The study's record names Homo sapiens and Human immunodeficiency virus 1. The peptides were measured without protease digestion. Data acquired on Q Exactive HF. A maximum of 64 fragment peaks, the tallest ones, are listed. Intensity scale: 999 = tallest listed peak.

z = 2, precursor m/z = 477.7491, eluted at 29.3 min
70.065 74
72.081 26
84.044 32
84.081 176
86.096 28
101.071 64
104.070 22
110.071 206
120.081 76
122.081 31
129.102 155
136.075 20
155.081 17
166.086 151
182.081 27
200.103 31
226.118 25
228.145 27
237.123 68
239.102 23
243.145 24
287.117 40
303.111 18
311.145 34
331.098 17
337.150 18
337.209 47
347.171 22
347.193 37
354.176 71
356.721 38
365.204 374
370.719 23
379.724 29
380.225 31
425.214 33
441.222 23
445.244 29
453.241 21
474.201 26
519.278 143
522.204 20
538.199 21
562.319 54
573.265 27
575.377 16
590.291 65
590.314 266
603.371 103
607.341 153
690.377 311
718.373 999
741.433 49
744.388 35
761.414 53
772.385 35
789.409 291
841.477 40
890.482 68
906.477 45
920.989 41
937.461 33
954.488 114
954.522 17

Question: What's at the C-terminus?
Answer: Phenylalanine [F].

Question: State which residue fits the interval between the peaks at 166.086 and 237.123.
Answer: The two peaks differ by 71.037; this matches alanine (A), residue mass 71.037.

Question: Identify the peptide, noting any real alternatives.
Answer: RAHPGAQAF 99%

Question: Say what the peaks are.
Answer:
- imm P, 70.065
- imm Q-NH3, 84.044
- imm Q, 101.071
- imm H, 110.071
- imm F, 120.081
- PG internal, 155.081
- y1, 166.086
- AQ internal, 200.103
- PGA internal, 226.118
- b2, 228.145
- y2, 237.123
- a3, 337.209
- y3-H2O, 347.171
- b3-H2O, 347.193
- PGAQ internal, 354.176
- b3, 365.204
- PGAQA internal, 425.214
- b5, 519.278
- a6, 562.319
- y6-NH3, 573.265
- y6, 590.291
- b6, 590.314
- a7, 690.377
- b7, 718.373
- a8, 761.414
- b8-NH3, 772.385
- b8, 789.409
- prec, 954.488

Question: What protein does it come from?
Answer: Zinc finger protein 219 (ZNF219, Q9P2Y4, Homo sapiens), residues 77 to 85.

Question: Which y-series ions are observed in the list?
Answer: y1, y2 and y6.